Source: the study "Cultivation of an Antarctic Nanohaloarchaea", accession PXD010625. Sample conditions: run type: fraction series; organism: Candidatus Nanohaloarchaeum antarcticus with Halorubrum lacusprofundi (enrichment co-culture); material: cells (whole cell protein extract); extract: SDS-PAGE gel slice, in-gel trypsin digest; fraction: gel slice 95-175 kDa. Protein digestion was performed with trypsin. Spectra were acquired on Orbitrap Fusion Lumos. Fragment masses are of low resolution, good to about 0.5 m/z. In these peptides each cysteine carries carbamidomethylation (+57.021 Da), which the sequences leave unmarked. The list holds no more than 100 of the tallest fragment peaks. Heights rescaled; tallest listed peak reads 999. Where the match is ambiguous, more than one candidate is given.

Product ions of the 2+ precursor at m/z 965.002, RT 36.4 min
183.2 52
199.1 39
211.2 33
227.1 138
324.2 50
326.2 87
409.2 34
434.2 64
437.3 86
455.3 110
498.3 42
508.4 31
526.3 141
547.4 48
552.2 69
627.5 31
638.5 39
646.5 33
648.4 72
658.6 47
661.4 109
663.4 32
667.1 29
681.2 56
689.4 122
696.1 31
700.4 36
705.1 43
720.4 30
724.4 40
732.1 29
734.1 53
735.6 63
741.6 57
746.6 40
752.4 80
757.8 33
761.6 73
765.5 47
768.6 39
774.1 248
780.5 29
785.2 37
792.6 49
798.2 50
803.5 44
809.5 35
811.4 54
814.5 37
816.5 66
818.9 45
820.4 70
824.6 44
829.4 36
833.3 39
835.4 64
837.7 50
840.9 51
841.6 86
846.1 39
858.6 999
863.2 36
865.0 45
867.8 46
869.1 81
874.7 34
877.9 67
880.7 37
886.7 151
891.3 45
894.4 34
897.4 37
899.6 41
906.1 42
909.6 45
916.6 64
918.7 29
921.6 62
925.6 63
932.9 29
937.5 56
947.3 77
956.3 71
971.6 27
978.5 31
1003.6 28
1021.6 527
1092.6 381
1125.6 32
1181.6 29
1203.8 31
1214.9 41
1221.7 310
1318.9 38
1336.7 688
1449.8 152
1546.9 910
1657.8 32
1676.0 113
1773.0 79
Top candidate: GVPEPIDEAYPLTLTTGR, almost certain, 99%
Modifications: none
Formula: C86H137N21O29
Calculated mass: 1927.9891 Da
Bonds covered: 13 of 17
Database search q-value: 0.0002
Measured neutral mass: 1927.989 Da
Stretches of unproven order: G1-V2, T15-R18
Peak labels:
434.2  y4
547.4  y5 +L
648.4  y6 +T
761.6  y7 +L
858.6  y8 +P
1021.6  y9 +Y
1092.6  y10 +A
1221.7  y11 +E
1336.7  y12 +D
1449.8  y13 +I
1546.9  y14 +P
774.1  y14(2+)
1676.0  y15 +E
1773.0  y16 +P
841.6  y8-17
1003.6  y9-18
1657.8  y15-18
809.5  a8